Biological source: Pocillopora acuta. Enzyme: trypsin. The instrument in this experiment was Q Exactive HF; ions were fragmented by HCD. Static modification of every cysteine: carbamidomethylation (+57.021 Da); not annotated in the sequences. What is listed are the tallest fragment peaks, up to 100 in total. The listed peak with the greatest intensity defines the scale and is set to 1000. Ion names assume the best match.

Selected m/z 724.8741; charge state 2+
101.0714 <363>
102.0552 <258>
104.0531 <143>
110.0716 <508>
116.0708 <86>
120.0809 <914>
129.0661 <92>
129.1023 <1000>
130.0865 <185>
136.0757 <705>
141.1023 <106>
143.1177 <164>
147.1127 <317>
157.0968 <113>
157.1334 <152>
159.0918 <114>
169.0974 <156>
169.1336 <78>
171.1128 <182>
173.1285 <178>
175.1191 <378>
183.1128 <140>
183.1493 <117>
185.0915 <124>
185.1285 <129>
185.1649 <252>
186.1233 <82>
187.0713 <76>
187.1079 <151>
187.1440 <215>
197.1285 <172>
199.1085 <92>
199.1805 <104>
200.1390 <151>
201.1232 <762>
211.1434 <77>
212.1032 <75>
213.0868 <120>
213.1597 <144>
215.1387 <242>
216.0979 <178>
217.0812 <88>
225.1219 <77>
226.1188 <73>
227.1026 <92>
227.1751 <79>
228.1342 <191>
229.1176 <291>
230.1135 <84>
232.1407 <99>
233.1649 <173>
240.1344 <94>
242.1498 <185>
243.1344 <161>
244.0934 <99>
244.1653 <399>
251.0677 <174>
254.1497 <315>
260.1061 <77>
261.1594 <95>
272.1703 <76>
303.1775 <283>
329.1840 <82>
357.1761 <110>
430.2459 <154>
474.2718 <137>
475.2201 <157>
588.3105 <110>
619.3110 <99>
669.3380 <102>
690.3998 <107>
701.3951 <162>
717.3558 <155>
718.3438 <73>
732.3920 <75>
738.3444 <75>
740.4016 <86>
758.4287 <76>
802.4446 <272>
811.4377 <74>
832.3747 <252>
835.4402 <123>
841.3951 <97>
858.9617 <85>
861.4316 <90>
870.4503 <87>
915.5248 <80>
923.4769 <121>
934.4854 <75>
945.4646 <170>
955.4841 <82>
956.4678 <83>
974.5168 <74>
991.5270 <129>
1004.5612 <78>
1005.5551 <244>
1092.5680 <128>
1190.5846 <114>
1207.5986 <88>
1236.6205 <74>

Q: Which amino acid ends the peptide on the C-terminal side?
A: Lysine (K)

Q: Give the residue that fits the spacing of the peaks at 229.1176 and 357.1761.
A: The peaks are 128.0585 apart, matching glutamine (Q) with residue mass 128.0586.

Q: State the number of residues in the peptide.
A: The peptide is 12 residues long.

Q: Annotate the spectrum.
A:
y1 +K 147.11
y2 +P 244.17
y3 +W 430.25
y6 +EYL 835.44
y7 +V 934.49
y8 +G 991.53
y9 +T 1092.57
b2 +DL 229.12
b3 +Q 357.18
y1-H2O 129.10
y1-NH3 130.09
a2 201.12
a3 329.18
immonium Q 101.07
immonium E 102.06
immonium Y 136.08
immonium W 159.09

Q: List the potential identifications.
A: DLQTGVEYLWPK, probability 0.99

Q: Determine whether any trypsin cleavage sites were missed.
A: No missed cleavages.

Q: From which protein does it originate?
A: Kinesin motor domain-containing protein (pdam_00004872, A0A3M6TLS5, Pocillopora damicornis), residues 522 to 533 (not unique: other genes encoding it, 1).

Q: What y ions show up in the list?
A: y1, y2, y3, y6, y7, y8 and y9.

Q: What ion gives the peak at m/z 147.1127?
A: Peak at m/z 147.1127, assigned y1: the last residue (K), charge 1+.